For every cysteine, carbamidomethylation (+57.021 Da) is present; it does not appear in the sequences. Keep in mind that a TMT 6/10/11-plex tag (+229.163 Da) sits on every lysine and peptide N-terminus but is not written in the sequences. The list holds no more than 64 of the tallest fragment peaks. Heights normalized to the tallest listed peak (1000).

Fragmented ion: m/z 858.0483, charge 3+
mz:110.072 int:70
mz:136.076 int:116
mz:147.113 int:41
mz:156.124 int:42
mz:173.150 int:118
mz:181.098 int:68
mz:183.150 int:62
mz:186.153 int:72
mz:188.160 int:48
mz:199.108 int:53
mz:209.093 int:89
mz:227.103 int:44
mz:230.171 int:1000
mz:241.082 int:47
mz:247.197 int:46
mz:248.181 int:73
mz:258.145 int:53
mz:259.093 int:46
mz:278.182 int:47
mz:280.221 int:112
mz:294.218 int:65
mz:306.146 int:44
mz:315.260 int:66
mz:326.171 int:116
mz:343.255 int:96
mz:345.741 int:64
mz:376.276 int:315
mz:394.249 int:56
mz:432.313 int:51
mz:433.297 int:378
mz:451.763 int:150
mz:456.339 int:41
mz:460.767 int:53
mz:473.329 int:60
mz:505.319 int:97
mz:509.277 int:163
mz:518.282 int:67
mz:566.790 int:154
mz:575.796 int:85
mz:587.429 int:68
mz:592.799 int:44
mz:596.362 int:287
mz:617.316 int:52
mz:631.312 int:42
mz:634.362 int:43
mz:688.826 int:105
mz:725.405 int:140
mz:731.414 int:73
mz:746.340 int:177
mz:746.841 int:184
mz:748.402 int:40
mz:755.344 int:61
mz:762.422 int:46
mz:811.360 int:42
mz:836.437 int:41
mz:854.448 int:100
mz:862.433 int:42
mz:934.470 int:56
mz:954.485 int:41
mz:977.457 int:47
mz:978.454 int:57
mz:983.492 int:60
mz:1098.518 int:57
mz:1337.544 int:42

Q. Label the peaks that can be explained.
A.
136.076: immonium Y
230.171: whole tag
294.218: b1++
376.276: y1+
394.249: b3-H3PO4++
433.297: y2+
451.763: b4-H3PO4++
509.277: b5-H3PO4++
566.790: b6-H3PO4++
587.429: b1+
596.362: y3+
631.312: b7-H3PO4++
688.826: b8-H3PO4++
725.405: y4+
746.340: b9-H3PO4++
746.841: b9-H3PO4++ isotope
836.437: y5-H2O+
854.448: y5+
983.492: y6+
1098.518: y7+

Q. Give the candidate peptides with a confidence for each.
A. KMS[+79.9663]DDDEDDEEEYGK, probability 0.99

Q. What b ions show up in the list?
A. b1.